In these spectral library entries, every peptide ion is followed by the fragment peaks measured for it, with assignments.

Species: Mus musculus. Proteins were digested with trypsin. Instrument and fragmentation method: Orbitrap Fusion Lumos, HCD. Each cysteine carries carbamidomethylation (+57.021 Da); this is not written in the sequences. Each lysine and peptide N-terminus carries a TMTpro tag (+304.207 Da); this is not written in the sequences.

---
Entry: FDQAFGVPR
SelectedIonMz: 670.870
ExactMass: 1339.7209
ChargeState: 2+
mz: [101.07, 110.07, 120.08, 136.08, 140.08, 155.08, 158.09, 158.96, 175.12, 178.26, 178.27, 210.02, 212.14, 230.17, 244.09, 255.15, 272.17, 302.15, 305.21, 323.22, 328.69, 348.19, 357.20, 417.22, 421.23, 424.29, 428.26, 440.28, 442.27, 451.32, 452.28, 478.74, 485.75, 487.25, 528.77, 541.34, 542.77, 565.36, 567.31, 567.36, 575.33, 646.37, 656.37, 661.87, 695.37, 756.42, 757.40, 766.41, 774.43, 853.52, 889.45, 913.47, 970.50, 1036.52, 1041.58, 1069.56, 1111.57, 1165.58, 1166.58, 1180.59, 1182.60, 1183.60, 1211.60, 1212.60]
intensity: [21, 41, 71, 29, 22, 33, 27, 35, 84, 169, 61, 54, 24, 115, 29, 184, 110, 23, 68, 89, 21, 24, 22, 24, 55, 27, 51, 64, 86, 112, 49, 116, 23, 101, 33, 47, 121, 27, 142, 21, 37, 31, 42, 28, 56, 37, 41, 105, 454, 30, 62, 57, 185, 32, 28, 65, 116, 78, 162, 127, 117, 999, 65, 68]
assignment: ["Imm-Q", null, "Imm-F", null, null, null, "y1-NH3", null, "y1", null, null, null, null, null, null, "y2-NH3", "y2", null, "cleaved tag", null, null, null, null, null, null, "a1", "y4", null, null, null, "b1", null, null, null, null, null, null, null, "b2", null, "y5", "y6", null, "prec-H2O²⁺", "b3", null, "y7-NH3", "b4", "y7", null, "y8", "b5", "b6", null, null, "b7", null, null, null, null, null, null, null, null]
Confidence in the match: 99%